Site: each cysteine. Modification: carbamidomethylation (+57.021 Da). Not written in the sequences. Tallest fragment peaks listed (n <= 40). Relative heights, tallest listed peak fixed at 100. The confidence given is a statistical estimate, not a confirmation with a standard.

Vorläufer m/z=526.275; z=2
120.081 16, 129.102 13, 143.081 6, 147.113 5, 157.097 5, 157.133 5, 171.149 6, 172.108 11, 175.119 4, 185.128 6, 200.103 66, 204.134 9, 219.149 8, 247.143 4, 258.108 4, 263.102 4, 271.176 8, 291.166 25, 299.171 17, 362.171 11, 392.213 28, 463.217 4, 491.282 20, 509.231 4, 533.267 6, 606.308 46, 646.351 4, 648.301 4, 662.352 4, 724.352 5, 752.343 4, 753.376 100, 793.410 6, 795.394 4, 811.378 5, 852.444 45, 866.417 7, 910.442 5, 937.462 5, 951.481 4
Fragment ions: y1 147.113, y2 204.134, y3 291.166, y4 392.213, y5 491.282, y6 606.308, y7 753.376, y8 852.444, b2 200.103, b3 299.171, y1-H2O 129.102, a2 172.108, a3 271.176, int(VF-CO) 219.149, int(VF) 247.143, int(FD) 263.102, int(VFD) 362.171, int(FDVT) 463.217, F immonium 120.081
Candidate sequences:
1. (carb)-GVVFDVTSGK (99%)
Mods: carbamylation on the N-terminus
Formula: C46H74N12O16
Monoisotopic mass: 1050.5346 Da
Backbone bonds with an ion: 8 of 9
Taxon: Homo sapiens
Residues the ladder does not order: G1-V2

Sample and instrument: Taxonomy: Homo sapiens. The sample: run type: fraction series; strain: HEK293; material: cells; fraction: 03. The digestion used trypsin. How were the ions fragmented? By HCD.